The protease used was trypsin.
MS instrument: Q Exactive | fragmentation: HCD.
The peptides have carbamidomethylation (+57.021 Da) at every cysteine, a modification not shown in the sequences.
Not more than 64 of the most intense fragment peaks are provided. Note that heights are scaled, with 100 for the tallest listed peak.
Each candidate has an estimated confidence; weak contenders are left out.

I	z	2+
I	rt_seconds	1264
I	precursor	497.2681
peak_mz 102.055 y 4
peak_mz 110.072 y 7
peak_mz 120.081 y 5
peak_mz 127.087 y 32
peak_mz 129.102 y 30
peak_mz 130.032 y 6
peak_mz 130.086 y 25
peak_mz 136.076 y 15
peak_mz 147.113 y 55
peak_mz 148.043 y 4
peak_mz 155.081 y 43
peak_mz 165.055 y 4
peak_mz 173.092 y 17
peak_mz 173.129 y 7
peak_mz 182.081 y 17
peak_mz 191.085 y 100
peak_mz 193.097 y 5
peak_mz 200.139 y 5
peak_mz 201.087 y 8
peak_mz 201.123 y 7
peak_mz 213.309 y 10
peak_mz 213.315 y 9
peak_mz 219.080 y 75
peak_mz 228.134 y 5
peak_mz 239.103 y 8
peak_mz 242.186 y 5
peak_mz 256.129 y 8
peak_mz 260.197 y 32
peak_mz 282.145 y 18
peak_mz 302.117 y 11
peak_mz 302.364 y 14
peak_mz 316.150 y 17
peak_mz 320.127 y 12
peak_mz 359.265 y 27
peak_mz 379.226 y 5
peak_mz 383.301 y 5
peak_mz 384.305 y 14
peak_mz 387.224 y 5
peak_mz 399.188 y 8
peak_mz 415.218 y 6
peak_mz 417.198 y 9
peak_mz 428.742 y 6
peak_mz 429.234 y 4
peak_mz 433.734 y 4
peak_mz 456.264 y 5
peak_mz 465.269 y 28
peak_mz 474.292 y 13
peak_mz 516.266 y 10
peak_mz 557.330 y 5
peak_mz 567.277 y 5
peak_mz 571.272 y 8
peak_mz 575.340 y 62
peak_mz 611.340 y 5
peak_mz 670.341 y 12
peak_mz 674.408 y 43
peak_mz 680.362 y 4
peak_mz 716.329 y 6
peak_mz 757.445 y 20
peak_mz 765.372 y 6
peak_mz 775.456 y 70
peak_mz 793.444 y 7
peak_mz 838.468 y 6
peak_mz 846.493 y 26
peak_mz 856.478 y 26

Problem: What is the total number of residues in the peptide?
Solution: Residue count: 9.

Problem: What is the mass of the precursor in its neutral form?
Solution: The neutral mass is 992.522 Da, from (m/z − 1.00728) × 2.

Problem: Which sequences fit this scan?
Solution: M[Oxidation]ATVTDVLK
Assignment confidence: 99%

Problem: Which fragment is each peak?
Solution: 147.113 = y1; 260.197 = y2; 359.265 = y3; 474.292 = y4; 575.340 = y5; 674.408 = y6; 775.456 = y7; 846.493 = y8; 219.080 = b2; 320.127 = b3; 129.102 = y1-18; 130.086 = y1-17; 242.186 = y2-18; 557.330 = y5-18; 757.445 = y7-18; 379.226 = y7-18^2+; 155.081 = b2-64; 256.129 = b3-64; 302.117 = b3-18; 571.272 = b6-64; 670.341 = b7-64; 716.329 = b7-18; 191.085 = a2; 465.269 = prec-64^2+; 173.092 = internal AT; 173.129 = internal TV-28; 201.123 = internal TV; 316.150 = internal VTD; 415.218 = internal VTDV; 417.198 = internal TVTD; 429.234 = internal TDVL

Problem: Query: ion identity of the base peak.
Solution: m/z 191.085 is a2: the first 2 residues (MA), charge 1+, minus CO.

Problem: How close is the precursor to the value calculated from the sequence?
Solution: Calc. m/z 497.2679, error +0.4 ppm.